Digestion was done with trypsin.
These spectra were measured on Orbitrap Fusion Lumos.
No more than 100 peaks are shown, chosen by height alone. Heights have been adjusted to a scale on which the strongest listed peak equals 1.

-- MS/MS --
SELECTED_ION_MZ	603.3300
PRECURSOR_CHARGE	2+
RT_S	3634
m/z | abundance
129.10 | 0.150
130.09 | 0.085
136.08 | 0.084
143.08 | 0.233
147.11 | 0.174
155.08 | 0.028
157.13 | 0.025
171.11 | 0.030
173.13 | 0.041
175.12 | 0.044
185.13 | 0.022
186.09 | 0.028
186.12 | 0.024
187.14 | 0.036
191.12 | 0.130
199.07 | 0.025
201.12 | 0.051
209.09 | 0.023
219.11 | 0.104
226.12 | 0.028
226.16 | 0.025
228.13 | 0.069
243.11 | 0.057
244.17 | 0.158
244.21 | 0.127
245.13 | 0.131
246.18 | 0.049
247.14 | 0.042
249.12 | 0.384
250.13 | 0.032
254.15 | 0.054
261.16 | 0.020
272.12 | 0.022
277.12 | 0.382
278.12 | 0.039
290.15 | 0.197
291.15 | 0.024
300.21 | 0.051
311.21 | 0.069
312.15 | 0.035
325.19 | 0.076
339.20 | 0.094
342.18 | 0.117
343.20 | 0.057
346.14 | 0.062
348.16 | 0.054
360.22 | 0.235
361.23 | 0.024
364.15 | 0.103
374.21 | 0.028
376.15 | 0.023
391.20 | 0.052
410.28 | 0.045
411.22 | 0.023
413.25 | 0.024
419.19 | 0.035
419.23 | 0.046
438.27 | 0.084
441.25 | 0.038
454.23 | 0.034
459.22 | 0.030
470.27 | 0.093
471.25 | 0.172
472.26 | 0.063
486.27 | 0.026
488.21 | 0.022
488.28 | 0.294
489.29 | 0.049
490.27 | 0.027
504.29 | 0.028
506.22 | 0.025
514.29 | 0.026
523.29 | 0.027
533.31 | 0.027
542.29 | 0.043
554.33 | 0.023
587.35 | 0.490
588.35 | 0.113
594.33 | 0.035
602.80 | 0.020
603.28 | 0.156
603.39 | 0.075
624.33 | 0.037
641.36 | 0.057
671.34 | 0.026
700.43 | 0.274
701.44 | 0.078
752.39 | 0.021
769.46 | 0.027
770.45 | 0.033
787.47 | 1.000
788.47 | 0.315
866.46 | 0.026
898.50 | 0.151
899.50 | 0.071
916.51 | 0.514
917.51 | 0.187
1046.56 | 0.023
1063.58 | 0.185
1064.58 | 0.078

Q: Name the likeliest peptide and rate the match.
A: AAFESLVQNVK (99%)

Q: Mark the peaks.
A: {"787.47": "y7", "916.51": "y8", "587.35": "y5", "249.12": "int. FE-CO", "277.12": "int. FE", "788.47": "y7 isotope", "488.28": "y4", "700.43": "y6", "360.22": "y3", "143.08": "b2", "290.15": "b3", "917.51": "y8 isotope", "1063.58": "y9", "147.11": "y1", "471.25": "y4-NH3", "898.50": "y8-H2O", "129.10": "y1-H2O", "191.12": "int. AF-CO", "342.18": "int. VQN", "588.35": "y5 isotope", "219.11": "int. AF", "364.15": "int. FES", "470.27": "y4-H2O", "130.09": "y1-NH3", "1064.58": "y9 isotope", "701.44": "y6 isotope", "899.50": "y8-H2O isotope", "228.13": "int. VQ", "472.26": "y4-NH3 isotope", "346.14": "int. FES-H2O", "243.11": "int. QN", "343.20": "y3-NH3", "348.16": "int. AFE", "391.20": "a4", "201.12": "int. SL", "489.29": "y4 isotope", "246.18": "y2", "173.13": "int. SL-CO", "278.12": "int. FE isotope", "441.25": "int. VQNV", "594.33": "parent-H2O²⁺", "419.19": "b4", "250.13": "int. FE-CO isotope", "523.29": "y9-H2O²⁺", "769.46": "y7-H2O", "506.22": "b5", "361.23": "y3 isotope", "291.15": "b3 isotope", "1046.56": "y9-NH3", "488.21": "b5-H2O"}

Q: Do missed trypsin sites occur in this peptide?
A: Missed sites: 0.

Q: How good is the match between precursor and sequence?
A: Error in ppm: +0.2 (calculated m/z 603.3299).

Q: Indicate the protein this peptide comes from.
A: 60S ribosomal protein L7a (EHI_029530, B1N3R9), residues 206 to 216 (not unique: other genes encoding it, 1).